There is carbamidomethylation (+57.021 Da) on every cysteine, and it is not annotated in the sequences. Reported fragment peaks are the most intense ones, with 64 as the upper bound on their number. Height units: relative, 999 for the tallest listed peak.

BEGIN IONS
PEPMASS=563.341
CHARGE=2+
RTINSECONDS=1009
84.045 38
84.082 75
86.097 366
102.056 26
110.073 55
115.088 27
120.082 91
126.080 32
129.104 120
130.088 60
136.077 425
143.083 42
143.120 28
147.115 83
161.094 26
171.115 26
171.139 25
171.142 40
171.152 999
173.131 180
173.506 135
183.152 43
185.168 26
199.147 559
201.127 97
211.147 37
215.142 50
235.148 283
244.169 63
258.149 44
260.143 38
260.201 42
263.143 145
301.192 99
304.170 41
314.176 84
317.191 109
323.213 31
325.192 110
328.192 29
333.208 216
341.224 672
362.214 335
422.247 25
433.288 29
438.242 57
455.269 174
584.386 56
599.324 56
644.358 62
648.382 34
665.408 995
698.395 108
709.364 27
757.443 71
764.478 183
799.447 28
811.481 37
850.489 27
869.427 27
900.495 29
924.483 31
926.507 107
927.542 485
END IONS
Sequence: VVYVPINPPK [confident, 99%]
PTMs: none | Chemical formula: C55H88N12O13 | Calculated mass: 1124.6594 Da | Matched intensity: 76% | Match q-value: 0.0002 | Organism: Saccharomyces cerevisiae | Measured neutral mass: 1124.667 Da
Interpreted peaks: 84.08 is imm. K-17, 86.10 is imm. L/I, 129.10 is y1-18, 130.09 is y1-17, 136.08 is imm. Y, 147.12 is y1, 171.15 is a2, 183.15 is PI-28 internal, 199.15 is b2, 211.15 is PI internal, 235.15 is VY-28 internal, 244.17 is y2, 263.14 is VY internal, 323.21 is y3-18, 325.19 is PIN internal, 333.21 is y6^2, 341.22 is y3, 362.21 is b3, 422.25 is PINP internal, 438.24 is y4-17, 455.27 is y4, 648.38 is y6-17, 665.41 is y6, 764.48 is y7, 927.54 is y8

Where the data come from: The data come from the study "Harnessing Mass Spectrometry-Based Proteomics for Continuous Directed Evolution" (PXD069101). The sample analysed here came from Saccharomyces cerevisiae. The sample: method: nano C18 LC, Orbitrap Fusion DDA, label-free. Cleaved with trypsin. Fragmentation was carried out by HCD.